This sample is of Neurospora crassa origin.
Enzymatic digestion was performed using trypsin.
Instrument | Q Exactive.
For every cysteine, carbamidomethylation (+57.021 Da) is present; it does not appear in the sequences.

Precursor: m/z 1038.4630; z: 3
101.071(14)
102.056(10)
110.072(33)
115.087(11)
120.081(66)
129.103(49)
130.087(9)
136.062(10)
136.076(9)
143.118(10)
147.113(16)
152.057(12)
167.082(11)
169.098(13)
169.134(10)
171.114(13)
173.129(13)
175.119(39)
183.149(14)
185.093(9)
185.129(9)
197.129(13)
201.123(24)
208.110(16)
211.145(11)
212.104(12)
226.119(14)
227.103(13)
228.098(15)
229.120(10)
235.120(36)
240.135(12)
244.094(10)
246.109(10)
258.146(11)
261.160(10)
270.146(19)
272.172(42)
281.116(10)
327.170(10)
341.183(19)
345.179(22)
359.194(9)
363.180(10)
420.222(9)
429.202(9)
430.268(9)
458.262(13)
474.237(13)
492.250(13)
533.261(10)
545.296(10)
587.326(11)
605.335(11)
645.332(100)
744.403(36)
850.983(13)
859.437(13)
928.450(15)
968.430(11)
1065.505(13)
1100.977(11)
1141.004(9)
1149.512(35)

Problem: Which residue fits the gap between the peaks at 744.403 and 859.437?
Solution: Gap of 115.034 observed, consistent with residue mass 115.027 for aspartate (D).

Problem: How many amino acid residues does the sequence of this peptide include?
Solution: Residues: 29.

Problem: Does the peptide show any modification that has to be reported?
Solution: Yes, it is modified: phosphorylation on S20.

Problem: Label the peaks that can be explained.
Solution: 175.12 y1, 420.22 y4, 645.33 y7, 744.40 y8, 859.44 y9, 201.12 b2, 359.19 b4, 458.26 b5, 605.34 b6, 474.24 y5-17, 928.45 y10-98, 1065.51 y11-98, 533.26 y11-98(2+), 968.43 y19-98(2+), 1100.98 y21-98(2+), 1149.51 y22-98(2+), 270.15 b3-18, 341.18 b4-18, 587.33 b6-18, 173.13 a2, 430.27 a5, 143.12 AV-28 internal, 169.13 VP-28 internal, 171.11 AV internal, 183.15 LP-28 internal, 197.13 VP internal, 211.15 LP internal, 226.12 PGA internal, 227.10 PE internal, 228.10 SSA-18 internal, 235.12 PH internal, 240.14 SAV-18 internal, 246.11 SSA internal, 258.15 SAV internal, 261.16 FL internal, 345.18 SSAV internal, 363.18 PHQ internal, 101.07 immonium Q, 102.06 immonium E, 110.07 immonium H, 120.08 immonium F

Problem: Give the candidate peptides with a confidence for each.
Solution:
  ISSAVFLPHQGPEEAEEEHS[+79.9663]DVPGAASSR (99%)

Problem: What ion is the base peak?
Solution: The m/z 645.332 peak is y7, meaning the last 7 residues (PGAASSR), charge 1+.

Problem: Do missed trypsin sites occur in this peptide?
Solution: No.

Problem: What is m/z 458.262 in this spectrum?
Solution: m/z 458.262 corresponds to b5, i.e. the first 5 residues (ISSAV), charge 1+.

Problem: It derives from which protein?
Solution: Kinase (NCU03546, Q1K5C9), residues 582 to 610.